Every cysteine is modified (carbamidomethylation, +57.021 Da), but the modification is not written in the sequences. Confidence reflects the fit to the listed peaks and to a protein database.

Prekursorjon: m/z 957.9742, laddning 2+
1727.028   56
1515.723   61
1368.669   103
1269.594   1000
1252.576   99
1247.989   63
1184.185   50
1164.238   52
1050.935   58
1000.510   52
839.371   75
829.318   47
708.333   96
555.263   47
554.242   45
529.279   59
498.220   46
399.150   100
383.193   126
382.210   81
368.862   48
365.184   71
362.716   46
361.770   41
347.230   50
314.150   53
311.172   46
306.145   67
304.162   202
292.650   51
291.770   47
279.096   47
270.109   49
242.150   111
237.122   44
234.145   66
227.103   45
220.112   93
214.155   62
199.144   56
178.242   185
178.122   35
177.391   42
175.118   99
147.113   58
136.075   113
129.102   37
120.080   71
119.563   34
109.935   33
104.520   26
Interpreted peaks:
175.118 y1
708.333 y6
839.371 y7
1269.594 y11
1368.669 y12
1515.723 y13
242.150 b2
1252.576 y11-17
311.172 b3-18
382.210 b4-18
383.193 b4-17
529.279 b5-18
214.155 a2
227.103 internal PE
306.145 internal SAF
120.080 imm. F
136.075 imm. Y
Assignment: QLSAFVPSFVMPEYGSR
Match probability: 90%
Modified residues: none; Precursor mass error: -0.4 ppm; Intensity explained: 53%; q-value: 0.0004; Precursor neutral mass: 1913.934 Da; Residues the ladder does not order: Q1-L2, S3-A4, P7-V10, P12-S16

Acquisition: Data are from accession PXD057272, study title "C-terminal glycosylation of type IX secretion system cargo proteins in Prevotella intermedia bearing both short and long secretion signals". The material is from Prevotella intermedia ATCC 25611 = DSM 20706. Experimental condition: strain: ATCC 25611; medium: brain-heart infusion and tryptic soy broth with hemin, vitamin K and cysteine; time: 24 h growth. The proteins underwent trypsin digestion. Measured on Orbitrap Fusion Lumos.